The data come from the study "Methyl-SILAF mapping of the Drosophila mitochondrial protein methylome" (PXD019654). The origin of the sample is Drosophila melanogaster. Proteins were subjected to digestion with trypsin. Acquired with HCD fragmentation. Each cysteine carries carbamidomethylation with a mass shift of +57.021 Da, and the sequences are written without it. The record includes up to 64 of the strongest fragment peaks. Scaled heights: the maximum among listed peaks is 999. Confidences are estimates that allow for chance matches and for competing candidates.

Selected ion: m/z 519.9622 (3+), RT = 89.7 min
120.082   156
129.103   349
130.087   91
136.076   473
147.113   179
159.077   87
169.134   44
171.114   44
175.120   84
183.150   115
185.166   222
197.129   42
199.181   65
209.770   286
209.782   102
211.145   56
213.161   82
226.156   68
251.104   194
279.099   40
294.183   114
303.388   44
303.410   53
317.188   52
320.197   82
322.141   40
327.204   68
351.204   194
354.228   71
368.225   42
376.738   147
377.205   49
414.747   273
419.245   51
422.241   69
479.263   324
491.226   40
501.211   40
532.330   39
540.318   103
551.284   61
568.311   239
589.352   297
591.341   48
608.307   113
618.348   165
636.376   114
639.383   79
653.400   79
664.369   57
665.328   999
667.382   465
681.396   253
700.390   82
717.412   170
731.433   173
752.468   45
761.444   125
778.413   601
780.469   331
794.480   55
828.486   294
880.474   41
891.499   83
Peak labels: 147.11 -> y1+; 294.18 -> y2+; 351.20 -> y3+; 422.24 -> y4+; 479.26 -> y5+; 608.31 -> y6+; 665.33 -> y7+; 778.41 -> y8+; 891.50 -> y9+; 197.13 -> b2+; 568.31 -> b5+; 667.38 -> b6+; 780.47 -> b7+; 129.10 -> y1-H2O+; 130.09 -> y1-NH3+; 551.28 -> b5-NH3+; 169.13 -> a2+; 540.32 -> a5+; 639.38 -> a6+; 752.47 -> a7+; 171.11 -> IG internal; 185.17 -> VL-CO internal; 213.16 -> VL internal; 226.16 -> PK internal; 327.20 -> NVL internal; 681.40 -> PKENVL internal; 120.08 -> immonium F
Hits:
1. VPKENVLIGEGAGFK [99%]
Molecular formula: C71H116N18O21 | Precursor error: +5.5 ppm | Bond coverage: 11 of 14 | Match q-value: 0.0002 | Protein's organism: Drosophila melanogaster | Order not shown by the fragments: V1-P2, K3-N5